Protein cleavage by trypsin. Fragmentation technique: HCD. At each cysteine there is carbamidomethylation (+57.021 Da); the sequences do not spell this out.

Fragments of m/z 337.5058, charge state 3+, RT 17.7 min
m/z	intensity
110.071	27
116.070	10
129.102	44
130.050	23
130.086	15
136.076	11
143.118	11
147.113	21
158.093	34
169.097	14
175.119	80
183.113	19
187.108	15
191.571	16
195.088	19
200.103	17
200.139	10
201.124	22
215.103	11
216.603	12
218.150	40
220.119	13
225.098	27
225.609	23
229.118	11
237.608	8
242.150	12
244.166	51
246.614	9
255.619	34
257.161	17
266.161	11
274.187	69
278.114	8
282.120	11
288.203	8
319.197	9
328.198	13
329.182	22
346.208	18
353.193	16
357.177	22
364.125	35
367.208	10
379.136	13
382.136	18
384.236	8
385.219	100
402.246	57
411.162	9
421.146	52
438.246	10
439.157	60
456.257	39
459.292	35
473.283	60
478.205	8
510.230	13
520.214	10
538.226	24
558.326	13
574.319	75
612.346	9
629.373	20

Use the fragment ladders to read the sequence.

The precursor is at m/z 337.5058, its charge is 3+, and its neutral mass is 1009.496 Da.

Starting from water plus a proton (19.018), the y series reads from the C-terminus:
y1 175.119: +156.101 = R
y2 274.187: +99.068 = V
y3 402.246: +128.059 = Q
y4 473.283: +71.037 = A
y 629.373: +156.090 = a gap that may be R, or G + V (this step gives no order)
Taking the last y ion from MH+ leaves 381.13 = residues not identified by this step

The b ions, taken from the N-terminus, build up from a proton (1.007):
b 382.136: +381.129 = residues not identified by this step
b 439.157: +57.021 = G
b 538.226: +99.069 = V

So far the sequence reads (381.129 Da)GVAQVR, with masses in place of the unread parts.

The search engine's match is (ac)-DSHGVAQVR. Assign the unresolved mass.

381.129: (ac)-DSH, 381.128 by calculation
Total: 1009.494 Da calculated, 1009.496 Da from the precursor.

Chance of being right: 99%
Marked peaks:
385.219	y3-NH3
175.119	y1
274.187	y2
439.157	b4
473.283	y4
402.246	y3
421.146	b4-H2O
456.257	y4-NH3
364.125	b3-H2O
158.093	y1-NH3
225.098	internal SH
110.071	immonium H
538.226	b5
130.050	a1
629.373	y6
195.088	internal HG
382.136	b3
200.103	internal AQ
257.161	y2-NH3
191.571	b3^2
510.230	a5
282.120	internal SHG
520.214	b5-H2O
612.346	y6-NH3
411.162	a4
384.236	y3-H2O